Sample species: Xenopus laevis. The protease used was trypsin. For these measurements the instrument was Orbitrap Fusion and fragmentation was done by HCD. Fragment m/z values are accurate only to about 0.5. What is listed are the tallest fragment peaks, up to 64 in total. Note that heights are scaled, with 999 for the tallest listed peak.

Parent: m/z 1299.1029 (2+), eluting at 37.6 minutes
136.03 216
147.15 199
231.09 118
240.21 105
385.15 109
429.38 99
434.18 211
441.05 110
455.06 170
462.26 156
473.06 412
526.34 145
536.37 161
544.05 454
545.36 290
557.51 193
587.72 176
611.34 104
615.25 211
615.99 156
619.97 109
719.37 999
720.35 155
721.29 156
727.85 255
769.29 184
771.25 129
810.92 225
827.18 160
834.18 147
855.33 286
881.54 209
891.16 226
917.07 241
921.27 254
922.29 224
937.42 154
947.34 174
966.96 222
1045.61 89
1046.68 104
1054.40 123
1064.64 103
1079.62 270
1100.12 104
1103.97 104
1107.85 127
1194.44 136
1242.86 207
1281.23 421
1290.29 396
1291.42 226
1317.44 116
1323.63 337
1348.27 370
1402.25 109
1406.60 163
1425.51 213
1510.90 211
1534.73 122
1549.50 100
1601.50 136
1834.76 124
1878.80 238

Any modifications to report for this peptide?
Yes. Reportable: acetylation on the N-terminus.

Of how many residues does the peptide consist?
Residues: 25.

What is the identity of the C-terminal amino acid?
K = lysine.

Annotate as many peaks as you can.
* 147.15 = y1
* 434.18 = y4
* 455.06 = b4-H2O
* 473.06 = b4
* 526.34 = b5-H2O
* 544.05 = b5
* 615.25 = b6
* 719.37 = y7
* 720.35 = y7 isotope
* 891.16 = y9
* 1045.61 = b10
* 1079.62 = y11
* 1194.44 = y12
* 1242.86 = y24^2
* 1290.29 = parent-H2O^2
* 1323.63 = y13
* 1406.60 = y14-H2O
* 1534.73 = y15-H2O
* 1878.80 = b18

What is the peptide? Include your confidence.
[Acetyl]-AEETAALSTEKTEDTSTAPSTSAEK [very high, 99%]

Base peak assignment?
For m/z 719.37, the assignment is y7: the last 7 residues (PSTSAEK), charge 1+.

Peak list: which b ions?
b4, b5, b6, b10 and b18.